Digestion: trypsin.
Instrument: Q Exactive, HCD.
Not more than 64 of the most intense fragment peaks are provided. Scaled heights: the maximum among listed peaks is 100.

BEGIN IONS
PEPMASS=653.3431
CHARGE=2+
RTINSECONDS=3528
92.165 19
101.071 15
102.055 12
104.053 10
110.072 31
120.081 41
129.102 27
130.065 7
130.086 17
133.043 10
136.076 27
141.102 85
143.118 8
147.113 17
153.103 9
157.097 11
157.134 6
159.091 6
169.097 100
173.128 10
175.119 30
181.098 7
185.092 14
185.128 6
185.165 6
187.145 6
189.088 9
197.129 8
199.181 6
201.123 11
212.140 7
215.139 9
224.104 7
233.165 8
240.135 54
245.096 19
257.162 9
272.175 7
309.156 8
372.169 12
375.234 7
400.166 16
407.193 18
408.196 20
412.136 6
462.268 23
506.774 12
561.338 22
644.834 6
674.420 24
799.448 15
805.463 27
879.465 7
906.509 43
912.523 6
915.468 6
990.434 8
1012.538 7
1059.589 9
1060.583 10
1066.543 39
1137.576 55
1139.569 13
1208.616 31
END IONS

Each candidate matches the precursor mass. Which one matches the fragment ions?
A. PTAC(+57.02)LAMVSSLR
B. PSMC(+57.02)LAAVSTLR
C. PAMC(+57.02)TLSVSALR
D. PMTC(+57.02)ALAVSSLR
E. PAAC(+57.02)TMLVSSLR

Best fit: E
Totals of matched b and y ions: 5 for A, 3 for B, 4 for C, 5 for D and 13 for E.

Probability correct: 0.99
Fragment matches:
104.05	immonium M
133.04	immonium C(cam)
141.10	a2
169.10	b2
173.13	int(SL-28)
175.12	y1
201.12	int(SL)
212.14	a3
240.14	b3
372.17	a4
375.23	y3
400.17	b4
462.27	y4
561.34	y5
674.42	y6
805.46	y7
906.51	y8
1066.54	y9
1137.58	y10
1208.62	y11